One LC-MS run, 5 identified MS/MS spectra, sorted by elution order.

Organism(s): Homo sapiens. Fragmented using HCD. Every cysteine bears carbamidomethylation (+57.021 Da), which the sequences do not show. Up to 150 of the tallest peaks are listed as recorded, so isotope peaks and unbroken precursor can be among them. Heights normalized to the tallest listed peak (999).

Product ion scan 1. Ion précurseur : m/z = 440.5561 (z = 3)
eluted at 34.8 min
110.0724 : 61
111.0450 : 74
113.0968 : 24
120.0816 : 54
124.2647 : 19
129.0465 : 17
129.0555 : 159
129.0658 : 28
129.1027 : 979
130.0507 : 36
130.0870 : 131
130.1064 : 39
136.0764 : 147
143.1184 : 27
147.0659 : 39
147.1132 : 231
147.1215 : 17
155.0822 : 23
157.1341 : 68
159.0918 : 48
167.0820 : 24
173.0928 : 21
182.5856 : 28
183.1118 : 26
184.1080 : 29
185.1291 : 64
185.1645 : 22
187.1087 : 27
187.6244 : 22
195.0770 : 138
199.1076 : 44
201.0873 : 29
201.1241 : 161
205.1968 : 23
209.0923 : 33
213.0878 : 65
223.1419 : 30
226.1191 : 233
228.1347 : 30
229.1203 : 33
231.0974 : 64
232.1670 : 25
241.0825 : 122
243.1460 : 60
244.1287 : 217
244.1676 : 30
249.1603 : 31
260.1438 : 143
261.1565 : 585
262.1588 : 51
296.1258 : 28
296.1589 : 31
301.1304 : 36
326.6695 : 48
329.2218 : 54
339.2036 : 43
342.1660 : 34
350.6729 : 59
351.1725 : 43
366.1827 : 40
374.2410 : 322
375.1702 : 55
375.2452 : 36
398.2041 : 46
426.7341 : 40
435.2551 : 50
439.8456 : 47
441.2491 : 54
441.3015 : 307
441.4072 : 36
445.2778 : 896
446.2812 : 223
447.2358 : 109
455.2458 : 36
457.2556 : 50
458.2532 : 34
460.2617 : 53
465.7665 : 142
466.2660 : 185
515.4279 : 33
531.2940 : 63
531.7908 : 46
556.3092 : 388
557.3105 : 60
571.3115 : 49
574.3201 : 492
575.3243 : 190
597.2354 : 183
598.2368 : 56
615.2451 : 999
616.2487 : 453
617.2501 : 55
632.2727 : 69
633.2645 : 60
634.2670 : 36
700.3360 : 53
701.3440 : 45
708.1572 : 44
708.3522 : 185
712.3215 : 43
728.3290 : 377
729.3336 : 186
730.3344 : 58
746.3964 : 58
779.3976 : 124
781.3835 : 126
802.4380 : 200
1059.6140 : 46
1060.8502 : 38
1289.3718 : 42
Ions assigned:
129.1027 y1-18
130.0870 y1-17
130.1064 y1-18+i
147.1132 y1
157.1341 internal AL-28
173.0928 internal EA-28
185.1291 internal AL
187.6244 y3^2
201.0873 internal EA
201.1241 internal DI-28
223.1419 y4^2
228.1347 internal LN
229.1203 internal DI
231.0974 a2
241.0825 b2-18
243.1460 y2-18
244.1287 y2-17
260.1438 internal MK
261.1565 y2
262.1588 y2+i
374.2410 y3
375.1702 internal MKD
375.2452 y3+i
445.2778 y4
446.2812 y4+i
457.2556 y8-17^2
465.7665 y8^2
531.2940 y9^2
531.7908 y9^2+i
556.3092 y5-18
557.3105 y5-18+i
574.3201 y5
575.3243 y5+i
615.2451 b5-18
616.2487 b5-18+i
617.2501 b5-18+2i
633.2645 b5
634.2670 b5+i
728.3290 b6-18
729.3336 b6-18+i
730.3344 b6-18+2i
802.4380 y7
Leading candidate: EEMKDIEALNK [confident, 99%]
Calculated mass: 1318.6439 Da
Intensity explained: 67%

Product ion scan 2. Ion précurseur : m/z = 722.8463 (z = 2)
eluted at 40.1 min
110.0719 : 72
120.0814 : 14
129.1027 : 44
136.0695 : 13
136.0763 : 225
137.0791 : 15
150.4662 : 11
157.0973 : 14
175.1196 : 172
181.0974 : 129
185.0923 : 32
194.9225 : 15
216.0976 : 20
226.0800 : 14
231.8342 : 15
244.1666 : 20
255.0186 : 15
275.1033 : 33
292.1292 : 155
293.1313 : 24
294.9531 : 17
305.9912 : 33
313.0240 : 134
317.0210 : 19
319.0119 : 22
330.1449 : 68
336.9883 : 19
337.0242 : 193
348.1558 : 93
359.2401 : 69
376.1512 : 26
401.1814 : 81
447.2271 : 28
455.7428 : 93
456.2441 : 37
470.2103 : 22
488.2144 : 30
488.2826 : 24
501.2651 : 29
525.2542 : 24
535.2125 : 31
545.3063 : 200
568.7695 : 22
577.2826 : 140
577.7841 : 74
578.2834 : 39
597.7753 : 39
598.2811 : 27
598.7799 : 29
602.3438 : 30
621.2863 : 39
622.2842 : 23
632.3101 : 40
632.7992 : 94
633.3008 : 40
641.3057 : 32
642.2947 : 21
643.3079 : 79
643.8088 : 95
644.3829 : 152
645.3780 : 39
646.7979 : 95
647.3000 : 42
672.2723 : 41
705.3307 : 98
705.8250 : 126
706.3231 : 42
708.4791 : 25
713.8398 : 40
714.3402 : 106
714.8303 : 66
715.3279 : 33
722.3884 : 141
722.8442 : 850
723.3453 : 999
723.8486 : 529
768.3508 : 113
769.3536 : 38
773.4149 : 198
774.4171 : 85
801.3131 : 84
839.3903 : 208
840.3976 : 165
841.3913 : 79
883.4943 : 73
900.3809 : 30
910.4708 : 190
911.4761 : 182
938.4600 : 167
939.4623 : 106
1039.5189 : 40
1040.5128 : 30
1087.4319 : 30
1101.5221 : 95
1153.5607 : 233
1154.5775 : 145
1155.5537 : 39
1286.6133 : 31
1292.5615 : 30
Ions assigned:
110.0719 immonium H
129.1027 internal VG-28
136.0763 immonium Y
137.0791 immonium Y+i
157.0973 internal VG
175.1196 y1
275.1033 b2-17
292.1292 b2
293.1313 b2+i
359.2401 y3
447.2271 y8-17^2
455.7428 y8^2
456.2441 y8^2+i
470.2103 b8-18^2
488.2826 y4
535.2125 b4
545.3063 y5
568.7695 y10-17^2
577.2826 y10^2
577.7841 y10^2+i
578.2834 y10^2+2i
632.3101 y11-18^2
632.7992 y11-17^2
633.3008 y11-17^2+i
641.3057 y11^2
644.3829 y6
672.2723 b5
713.8398 precursor-18^2
714.3402 precursor-17^2
722.8442 precursor^2
723.3453 precursor^2+i
723.8486 precursor^2+2i
773.4149 y7
774.4171 y7+i
801.3131 b6
900.3809 b7
910.4708 y8
911.4761 y8+i
1039.5189 y9
1153.5607 y10
Leading candidate: YQNEHEVGEAIR [confident, 99%]
Calculated mass: 1443.6743 Da
Intensity explained: 61%

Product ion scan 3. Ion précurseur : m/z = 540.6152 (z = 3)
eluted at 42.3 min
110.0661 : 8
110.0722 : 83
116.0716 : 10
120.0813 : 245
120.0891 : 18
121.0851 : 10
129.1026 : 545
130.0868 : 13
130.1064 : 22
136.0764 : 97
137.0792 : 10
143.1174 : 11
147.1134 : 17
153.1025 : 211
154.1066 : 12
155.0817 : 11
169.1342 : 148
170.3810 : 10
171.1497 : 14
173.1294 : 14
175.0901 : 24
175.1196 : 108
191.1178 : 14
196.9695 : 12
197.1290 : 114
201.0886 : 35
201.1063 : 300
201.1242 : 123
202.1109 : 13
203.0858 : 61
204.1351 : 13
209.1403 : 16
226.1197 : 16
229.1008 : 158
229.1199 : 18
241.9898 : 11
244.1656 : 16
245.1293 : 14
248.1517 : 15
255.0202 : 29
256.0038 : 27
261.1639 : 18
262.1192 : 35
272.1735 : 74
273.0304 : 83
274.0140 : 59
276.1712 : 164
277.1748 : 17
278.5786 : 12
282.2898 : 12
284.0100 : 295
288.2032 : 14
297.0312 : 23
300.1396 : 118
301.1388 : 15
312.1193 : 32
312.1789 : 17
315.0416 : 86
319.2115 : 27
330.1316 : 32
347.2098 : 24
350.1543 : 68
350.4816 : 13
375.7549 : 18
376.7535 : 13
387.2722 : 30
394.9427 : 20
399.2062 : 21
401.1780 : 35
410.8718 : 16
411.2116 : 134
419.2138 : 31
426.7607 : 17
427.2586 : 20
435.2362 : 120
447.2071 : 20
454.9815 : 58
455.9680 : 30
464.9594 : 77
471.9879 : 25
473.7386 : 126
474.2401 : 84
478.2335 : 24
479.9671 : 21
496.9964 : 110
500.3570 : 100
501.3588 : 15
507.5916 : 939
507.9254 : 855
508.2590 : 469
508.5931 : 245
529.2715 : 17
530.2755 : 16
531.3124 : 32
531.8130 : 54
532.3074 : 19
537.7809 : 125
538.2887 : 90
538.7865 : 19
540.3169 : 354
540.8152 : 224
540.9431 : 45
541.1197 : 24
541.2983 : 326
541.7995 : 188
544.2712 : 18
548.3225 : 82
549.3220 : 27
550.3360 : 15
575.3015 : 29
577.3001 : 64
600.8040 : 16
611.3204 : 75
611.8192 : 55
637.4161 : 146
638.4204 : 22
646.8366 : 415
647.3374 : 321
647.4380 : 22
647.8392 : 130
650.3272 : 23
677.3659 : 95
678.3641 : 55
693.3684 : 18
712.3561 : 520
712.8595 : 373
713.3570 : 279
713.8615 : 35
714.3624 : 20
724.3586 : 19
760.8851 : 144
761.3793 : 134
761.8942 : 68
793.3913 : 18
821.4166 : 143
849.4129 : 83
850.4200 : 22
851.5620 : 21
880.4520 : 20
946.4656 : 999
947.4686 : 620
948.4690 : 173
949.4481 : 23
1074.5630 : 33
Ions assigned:
120.0813 immonium F
121.0851 immonium F+i
136.0764 immonium Y
137.0792 immonium Y+i
155.0817 internal PG
169.1342 a2
175.0901 internal MA-28
175.1196 y1
197.1290 b2
201.1063 internal PM-28
202.1109 internal PM-28+i
203.0858 internal MA
229.1008 internal PM
272.1735 y2
276.1712 internal FK
277.1748 internal FK+i
300.1396 internal PMA
347.2098 internal AFK
350.1543 internal MAF
399.2062 b4
435.2362 y3
447.2071 internal PMAF
473.7386 y8^2
474.2401 y8^2+i
507.5916 y13^3
507.9254 y13^3+i
508.2590 y13^3+2i
508.5931 y13^3+3i
529.2715 y9-17^2
537.7809 y9^2
548.3225 y4
549.3220 y4+i
575.3015 internal PMAFK
611.3204 y10^2
611.8192 y10^2+i
646.8366 y11^2
647.3374 y11^2+i
647.8392 y11^2+2i
677.3659 y5
678.3641 y5+i
712.3561 y12^2
712.8595 y12^2+i
713.3570 y12^2+2i
713.8615 y12^2+3i
760.8851 y13^2
849.4129 y7
850.4200 y7+i
946.4656 y8
947.4686 y8+i
948.4690 y8+2i
1074.5630 y9
Leading candidate: VPMAFKPGDEIYPR [confident, 99%]
Calculated mass: 1618.8177 Da
Intensity explained: 65%

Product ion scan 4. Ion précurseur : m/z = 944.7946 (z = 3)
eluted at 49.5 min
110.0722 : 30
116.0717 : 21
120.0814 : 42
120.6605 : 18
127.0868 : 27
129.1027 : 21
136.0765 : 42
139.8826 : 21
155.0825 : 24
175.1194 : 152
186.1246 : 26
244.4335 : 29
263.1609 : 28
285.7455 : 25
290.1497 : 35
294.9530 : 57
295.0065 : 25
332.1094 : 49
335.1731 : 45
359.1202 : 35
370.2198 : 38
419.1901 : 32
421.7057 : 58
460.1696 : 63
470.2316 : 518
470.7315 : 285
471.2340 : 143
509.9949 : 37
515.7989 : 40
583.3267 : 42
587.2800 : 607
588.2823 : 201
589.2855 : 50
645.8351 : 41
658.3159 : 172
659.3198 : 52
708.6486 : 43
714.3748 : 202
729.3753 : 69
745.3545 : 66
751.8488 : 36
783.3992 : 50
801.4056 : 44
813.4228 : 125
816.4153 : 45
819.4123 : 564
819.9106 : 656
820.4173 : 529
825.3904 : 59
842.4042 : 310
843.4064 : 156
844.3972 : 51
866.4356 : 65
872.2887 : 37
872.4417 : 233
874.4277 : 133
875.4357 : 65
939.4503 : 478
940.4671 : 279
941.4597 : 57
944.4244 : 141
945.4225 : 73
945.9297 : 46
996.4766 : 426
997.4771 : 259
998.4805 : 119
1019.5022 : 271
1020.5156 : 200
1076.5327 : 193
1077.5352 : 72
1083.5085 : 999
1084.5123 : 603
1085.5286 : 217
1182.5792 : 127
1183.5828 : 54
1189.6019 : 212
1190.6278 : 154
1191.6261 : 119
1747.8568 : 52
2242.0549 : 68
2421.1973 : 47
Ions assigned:
120.0814 immonium F
127.0868 internal GP-28
155.0825 internal GP
175.1194 y1
290.1497 y2
332.1094 internal TDD
359.1202 internal DDQ
419.1901 y3
421.7057 y8^2
460.1696 internal TDDQ
470.2316 y9^2
470.7315 y9^2+i
471.2340 y9^2+2i
587.2800 y5
588.2823 y5+i
589.2855 y5+2i
658.3159 y6
659.3198 y6+i
745.3545 y7
842.4042 y8
843.4064 y8+i
939.4503 y9
996.4766 y10
997.4771 y10+i
998.4805 y10+2i
1083.5085 y11
1084.5123 y11+i
1182.5792 y12
1183.5828 y12+i
Leading candidate: INKNVM[Oxidation]SAFGLTDDQVSGPPSAPAEDR [probable, 90%]
Calculated mass: 2831.3396 Da
Intensity explained: 51%

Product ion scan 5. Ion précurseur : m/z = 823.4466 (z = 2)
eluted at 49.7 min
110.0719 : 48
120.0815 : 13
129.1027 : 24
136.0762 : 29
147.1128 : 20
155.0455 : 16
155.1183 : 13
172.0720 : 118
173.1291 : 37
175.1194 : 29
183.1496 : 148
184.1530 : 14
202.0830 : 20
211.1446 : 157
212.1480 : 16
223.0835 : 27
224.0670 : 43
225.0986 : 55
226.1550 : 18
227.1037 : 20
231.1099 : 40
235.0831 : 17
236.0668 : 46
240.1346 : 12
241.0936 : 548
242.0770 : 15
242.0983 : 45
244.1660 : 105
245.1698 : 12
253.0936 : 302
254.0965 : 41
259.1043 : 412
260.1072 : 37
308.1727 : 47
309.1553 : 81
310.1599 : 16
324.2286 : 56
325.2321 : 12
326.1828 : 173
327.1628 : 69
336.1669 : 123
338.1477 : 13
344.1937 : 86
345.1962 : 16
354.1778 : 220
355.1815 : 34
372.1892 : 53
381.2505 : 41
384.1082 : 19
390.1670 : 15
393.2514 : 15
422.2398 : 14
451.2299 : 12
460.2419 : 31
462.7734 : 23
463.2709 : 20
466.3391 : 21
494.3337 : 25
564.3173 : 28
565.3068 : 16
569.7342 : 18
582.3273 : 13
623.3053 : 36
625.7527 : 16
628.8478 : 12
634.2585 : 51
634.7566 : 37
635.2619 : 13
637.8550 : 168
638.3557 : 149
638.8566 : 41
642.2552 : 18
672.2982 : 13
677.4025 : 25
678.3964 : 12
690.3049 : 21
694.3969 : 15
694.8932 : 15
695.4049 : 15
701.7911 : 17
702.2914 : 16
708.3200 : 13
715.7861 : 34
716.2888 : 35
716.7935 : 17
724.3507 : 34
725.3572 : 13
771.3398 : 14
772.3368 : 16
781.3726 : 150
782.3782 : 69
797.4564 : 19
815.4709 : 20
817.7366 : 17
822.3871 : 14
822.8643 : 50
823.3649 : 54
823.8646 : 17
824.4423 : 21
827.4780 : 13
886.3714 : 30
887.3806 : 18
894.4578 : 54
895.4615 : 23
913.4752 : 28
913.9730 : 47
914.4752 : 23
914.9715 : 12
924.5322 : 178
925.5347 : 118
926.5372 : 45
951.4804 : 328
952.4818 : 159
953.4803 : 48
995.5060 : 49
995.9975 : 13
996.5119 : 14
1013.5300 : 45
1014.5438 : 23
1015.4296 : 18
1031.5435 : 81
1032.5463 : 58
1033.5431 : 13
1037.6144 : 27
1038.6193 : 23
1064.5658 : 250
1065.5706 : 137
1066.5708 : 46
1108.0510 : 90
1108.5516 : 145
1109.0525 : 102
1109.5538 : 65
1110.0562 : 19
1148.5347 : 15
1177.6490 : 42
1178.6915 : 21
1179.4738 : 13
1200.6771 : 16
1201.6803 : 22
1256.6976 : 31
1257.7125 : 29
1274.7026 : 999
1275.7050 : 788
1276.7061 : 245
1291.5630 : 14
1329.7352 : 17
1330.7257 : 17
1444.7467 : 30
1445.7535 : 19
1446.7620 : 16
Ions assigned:
129.1027 y1-18
136.0762 immonium Y
147.1128 y1
155.0455 b2-17
172.0720 b2
183.1496 internal IP-28
184.1530 internal IP-28+i
202.0830 internal NS
211.1446 internal IP
212.1480 internal IP+i
226.1550 y2-18
227.1037 internal EP
231.1099 a3
241.0936 b3-18
242.0770 b3-17
242.0983 b3-18+i
244.1660 y2
245.1698 y2+i
259.1043 b3
260.1072 b3+i
324.2286 internal IPI
325.2321 internal IPI+i
344.1937 a4
345.1962 a4+i
354.1778 b4-18
355.1815 b4-18+i
372.1892 b4
381.2505 internal PIIG
451.2299 b5-18
460.2419 y4
494.3337 internal PIIGL
564.3173 b6-18
582.3273 b6
623.3053 y5
628.8478 y12-18^2
637.8550 y12^2
638.3557 y12^2+i
638.8566 y12^2+2i
677.4025 b7-18
694.3969 y13^2
694.8932 y13^2+i
695.4049 b7
724.3507 y6
725.3572 y6+i
781.3726 y7
782.3782 y7+i
894.4578 y8
895.4615 y8+i
951.4804 y9
952.4818 y9+i
953.4803 y9+2i
1064.5658 y10
1065.5706 y10+i
1066.5708 y10+2i
1177.6490 y11
1256.6976 y12-18
1274.7026 y12
1275.7050 y12+i
1276.7061 y12+2i
Leading candidate: GNSIPIIGLGTYSEPK [confident, 99%]
Calculated mass: 1644.8723 Da
Intensity explained: 65%